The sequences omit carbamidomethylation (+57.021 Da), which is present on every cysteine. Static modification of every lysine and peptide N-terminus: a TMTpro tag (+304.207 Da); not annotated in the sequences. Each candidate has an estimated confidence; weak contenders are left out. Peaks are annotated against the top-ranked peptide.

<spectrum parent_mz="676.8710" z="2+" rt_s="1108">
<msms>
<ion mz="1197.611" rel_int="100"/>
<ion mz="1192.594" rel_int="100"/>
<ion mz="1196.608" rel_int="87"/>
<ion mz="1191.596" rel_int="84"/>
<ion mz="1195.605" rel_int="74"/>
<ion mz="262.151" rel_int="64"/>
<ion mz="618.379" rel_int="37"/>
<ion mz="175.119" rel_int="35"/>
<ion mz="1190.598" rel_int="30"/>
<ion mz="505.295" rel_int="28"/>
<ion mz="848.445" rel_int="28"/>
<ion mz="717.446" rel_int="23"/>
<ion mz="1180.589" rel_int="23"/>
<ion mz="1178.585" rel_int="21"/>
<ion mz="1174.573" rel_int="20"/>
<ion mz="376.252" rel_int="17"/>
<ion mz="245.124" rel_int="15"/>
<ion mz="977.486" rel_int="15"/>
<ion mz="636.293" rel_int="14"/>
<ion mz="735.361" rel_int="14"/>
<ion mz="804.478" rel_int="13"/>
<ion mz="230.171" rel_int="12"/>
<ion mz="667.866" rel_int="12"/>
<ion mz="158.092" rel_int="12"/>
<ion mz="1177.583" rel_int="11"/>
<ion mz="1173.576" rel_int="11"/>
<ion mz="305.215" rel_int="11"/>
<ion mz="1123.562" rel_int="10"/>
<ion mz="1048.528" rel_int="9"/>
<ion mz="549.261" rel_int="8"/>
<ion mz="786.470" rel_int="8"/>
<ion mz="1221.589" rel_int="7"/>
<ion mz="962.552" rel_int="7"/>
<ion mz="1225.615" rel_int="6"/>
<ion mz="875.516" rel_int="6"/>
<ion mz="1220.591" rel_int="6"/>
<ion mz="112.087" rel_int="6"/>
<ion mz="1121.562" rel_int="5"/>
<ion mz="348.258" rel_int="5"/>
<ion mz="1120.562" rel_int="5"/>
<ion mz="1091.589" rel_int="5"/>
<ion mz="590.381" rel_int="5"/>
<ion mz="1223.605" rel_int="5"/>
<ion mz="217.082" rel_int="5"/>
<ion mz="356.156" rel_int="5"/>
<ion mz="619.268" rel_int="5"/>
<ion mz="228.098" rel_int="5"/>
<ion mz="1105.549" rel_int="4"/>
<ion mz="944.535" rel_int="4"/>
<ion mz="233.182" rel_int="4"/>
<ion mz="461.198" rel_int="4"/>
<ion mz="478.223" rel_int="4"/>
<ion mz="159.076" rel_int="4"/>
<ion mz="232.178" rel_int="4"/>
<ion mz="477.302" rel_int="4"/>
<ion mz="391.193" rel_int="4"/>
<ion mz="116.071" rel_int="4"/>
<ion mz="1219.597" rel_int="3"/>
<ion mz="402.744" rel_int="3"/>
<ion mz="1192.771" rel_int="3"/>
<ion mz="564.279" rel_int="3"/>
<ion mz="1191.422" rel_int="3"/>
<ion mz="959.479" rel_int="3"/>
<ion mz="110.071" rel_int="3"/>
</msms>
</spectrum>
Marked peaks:
mz,ion
175.119,y1 +R
262.151,y2 +S
391.193,y3 +E
478.223,y4 +S
549.261,y5 +A
636.293,y6 +S
735.361,y7 +V
848.445,y8 +I
977.486,y9 +E
376.252,b1 +A
505.295,b2 +E
618.379,b3 +I
717.446,b4 +V
804.478,b5 +S
875.516,b6 +A
962.552,b7 +S
1091.589,b8 +E
158.092,y1-NH3
245.124,y2-NH3
461.198,y4-NH3
619.268,y6-NH3
959.479,y9-H2O
786.470,b5-H2O
944.535,b7-H2O
348.258,a1
477.302,a2
590.381,a3
667.866,precursor-H2O²⁺
112.087,Imm-R-NH3
305.215,tag ion
Candidates: {"AEIVSASESR": "very high"}
Molecular formula: C50[13C]7H98N14[15N]2O21 | Calculated monoisotopic mass: 1351.7268 Da | Share of listed intensity explained: 38% | Protein match: A-kinase anchor protein 9 (AKAP9, Q99996) | Position in protein: 573-582 | Species: Homo sapiens | Observed mass: 1351.727 Da | Order not shown by the fragments: none

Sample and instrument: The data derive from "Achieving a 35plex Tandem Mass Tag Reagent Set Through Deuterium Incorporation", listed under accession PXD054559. Sample from Homo sapiens. Conditions of this sample: material: cells. Proteolytic enzyme: trypsin. Fragmentation technique: HCD.